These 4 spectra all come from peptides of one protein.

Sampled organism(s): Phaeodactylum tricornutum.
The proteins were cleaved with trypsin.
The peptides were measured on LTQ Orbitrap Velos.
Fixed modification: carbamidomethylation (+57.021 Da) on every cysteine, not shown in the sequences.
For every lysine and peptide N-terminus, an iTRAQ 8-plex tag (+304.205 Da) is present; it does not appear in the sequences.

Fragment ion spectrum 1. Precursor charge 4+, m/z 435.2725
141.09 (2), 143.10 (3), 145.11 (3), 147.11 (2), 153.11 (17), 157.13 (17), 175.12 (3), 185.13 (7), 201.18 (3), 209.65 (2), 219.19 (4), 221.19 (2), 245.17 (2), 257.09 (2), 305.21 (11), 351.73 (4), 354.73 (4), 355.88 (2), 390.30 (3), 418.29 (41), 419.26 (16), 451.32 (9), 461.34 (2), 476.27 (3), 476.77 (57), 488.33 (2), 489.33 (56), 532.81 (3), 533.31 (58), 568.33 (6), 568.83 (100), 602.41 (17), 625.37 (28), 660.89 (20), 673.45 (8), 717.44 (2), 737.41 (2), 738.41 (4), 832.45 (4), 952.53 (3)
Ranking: {"LALAIDETKR": 0.99}
Marked peaks:
internal-AL-CO	157.13
y1+	175.12
internal-AL	185.13
whole tag	305.21
y3++	354.73
y6+++	355.88
a1+	390.30
b1+	418.29
y4++	419.26
a2+	461.34
y5++	476.77
b2+	489.33
y6++	533.31
y7++	568.83
b3+	602.41
y8++	625.37
y9++	660.89
b4+	673.45
y5+	952.53

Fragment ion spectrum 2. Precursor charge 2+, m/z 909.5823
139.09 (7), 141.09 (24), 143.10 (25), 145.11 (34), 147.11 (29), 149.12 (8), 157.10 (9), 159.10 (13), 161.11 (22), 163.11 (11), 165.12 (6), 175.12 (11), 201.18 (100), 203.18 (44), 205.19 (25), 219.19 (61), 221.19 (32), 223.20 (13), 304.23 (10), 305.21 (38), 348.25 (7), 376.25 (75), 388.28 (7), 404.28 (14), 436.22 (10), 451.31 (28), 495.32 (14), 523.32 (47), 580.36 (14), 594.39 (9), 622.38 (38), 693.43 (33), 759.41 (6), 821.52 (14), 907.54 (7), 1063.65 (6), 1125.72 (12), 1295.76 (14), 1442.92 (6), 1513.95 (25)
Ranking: {"AFVAKLEK": 0.99}
Marked peaks:
whole tag	305.21
a1+	348.25
b1+	376.25
y1+	451.31
a2+	495.32
b2+	523.32
y2+	580.36
a3+	594.39
b3+	622.38
b4+	693.43
b5+	1125.72
y7+	1442.92

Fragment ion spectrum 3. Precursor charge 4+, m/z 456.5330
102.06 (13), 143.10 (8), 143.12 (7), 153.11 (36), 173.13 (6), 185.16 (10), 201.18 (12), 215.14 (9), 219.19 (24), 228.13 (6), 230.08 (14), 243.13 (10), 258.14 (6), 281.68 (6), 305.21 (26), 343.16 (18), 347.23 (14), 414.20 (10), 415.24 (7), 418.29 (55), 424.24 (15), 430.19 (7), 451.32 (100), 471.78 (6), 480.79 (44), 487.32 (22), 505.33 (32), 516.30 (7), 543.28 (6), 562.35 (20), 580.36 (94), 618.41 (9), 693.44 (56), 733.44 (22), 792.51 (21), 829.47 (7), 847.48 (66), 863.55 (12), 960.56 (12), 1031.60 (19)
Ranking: {"LSLDNLAVLEK": 0.99}
Marked peaks:
Imm-E	102.06
internal-LE-CO	215.14
internal-NL	228.13
internal-DN	230.08
internal-LE	243.13
y2-H2O++	281.68
whole tag	305.21
internal-LDN	343.16
y3++	347.23
internal-DNLA	414.20
b1+	418.29
internal-SLDN	430.19
y1+	451.32
b2-H2O+	487.32
b2+	505.33
y2-H2O+	562.35
y2+	580.36
b3+	618.41
y3+	693.44
b4+	733.44
y4+	792.51
b5-H2O+	829.47
b5+	847.48
y5+	863.55
b6+	960.56
b7+	1031.60

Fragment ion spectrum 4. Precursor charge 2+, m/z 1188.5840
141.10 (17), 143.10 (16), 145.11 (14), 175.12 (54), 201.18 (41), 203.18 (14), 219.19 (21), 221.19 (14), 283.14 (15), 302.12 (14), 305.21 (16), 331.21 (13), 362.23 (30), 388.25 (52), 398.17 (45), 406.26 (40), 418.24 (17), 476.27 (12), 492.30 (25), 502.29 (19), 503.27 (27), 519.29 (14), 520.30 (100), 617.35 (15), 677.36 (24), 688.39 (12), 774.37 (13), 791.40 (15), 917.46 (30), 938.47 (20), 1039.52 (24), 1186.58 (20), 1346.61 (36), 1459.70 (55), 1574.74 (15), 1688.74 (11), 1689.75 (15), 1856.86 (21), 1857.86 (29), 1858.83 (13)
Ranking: {"TNPANDICFTFNGTTSGVR": 0.99}
Marked peaks:
y1+	175.12
internal-NPA	283.14
whole tag	305.21
y3+	331.21
internal-PAND	398.17
b1+	406.26
y4+	418.24
a2+	492.30
b2-H2O+	502.29
b2-NH3+	503.27
y5+	519.29
b2+	520.30
b3+	617.35
y7+	677.36
b4+	688.39
y8-NH3+	774.37
y8+	791.40
b6+	917.46
y9+	938.47
y10+	1039.52
y11+	1186.58
y12+	1346.61
y13+	1459.70
y14+	1574.74
y15+	1688.74
y15+ 13C	1689.75
y17+	1856.86
b14+	1857.86

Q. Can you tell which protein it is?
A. phosphoserine transaminase (PTTT1_LOCUS269, A0A8J9WZU8).

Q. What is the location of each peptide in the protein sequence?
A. LALAIDETKR (40-49), TNPANDICFTFNGTTSGVR (127-145), LSLDNLAVLEK (272-282), AFVAKLEK (318-325).

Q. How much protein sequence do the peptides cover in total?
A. 13% (48 of 372 residues).